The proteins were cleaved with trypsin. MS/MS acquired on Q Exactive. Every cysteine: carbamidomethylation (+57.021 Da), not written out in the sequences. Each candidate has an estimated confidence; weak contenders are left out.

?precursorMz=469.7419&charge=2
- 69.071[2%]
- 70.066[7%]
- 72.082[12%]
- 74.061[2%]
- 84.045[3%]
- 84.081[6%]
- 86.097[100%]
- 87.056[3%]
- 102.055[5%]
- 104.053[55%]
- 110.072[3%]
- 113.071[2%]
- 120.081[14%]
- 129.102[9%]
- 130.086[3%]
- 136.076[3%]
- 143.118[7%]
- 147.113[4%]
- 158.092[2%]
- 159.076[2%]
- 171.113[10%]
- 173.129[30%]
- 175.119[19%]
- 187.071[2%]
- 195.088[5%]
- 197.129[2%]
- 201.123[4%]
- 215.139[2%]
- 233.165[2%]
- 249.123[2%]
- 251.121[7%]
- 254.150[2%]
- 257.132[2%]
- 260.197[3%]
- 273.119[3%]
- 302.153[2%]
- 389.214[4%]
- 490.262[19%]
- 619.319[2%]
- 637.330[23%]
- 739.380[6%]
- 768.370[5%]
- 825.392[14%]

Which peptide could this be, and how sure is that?
LGMFTVDR (99%)

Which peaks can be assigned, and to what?
  175.119 y1
  389.214 y3
  490.262 y4
  637.330 y5
  768.370 y6
  825.392 y7
  171.113 b2
  302.153 b3
  158.092 y1-17
  273.119 y2-17
  619.319 y5-18
  143.118 a2
  173.129 int. TV-28
  201.123 int. TV
  249.123 int. FT
  72.082 imm(V)
  74.061 imm(T)
  86.097 imm(L/I)
  104.053 imm(M)
  120.081 imm(F)

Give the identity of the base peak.
The ion imm(L/I) accounts for m/z 86.097: the immonium ion of leucine or isoleucine.

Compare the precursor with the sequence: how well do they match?
The error is +0.1 ppm relative to the theoretical m/z of 469.7418.

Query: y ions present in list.
y1, y3, y4, y5, y6 and y7.

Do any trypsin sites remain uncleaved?
None.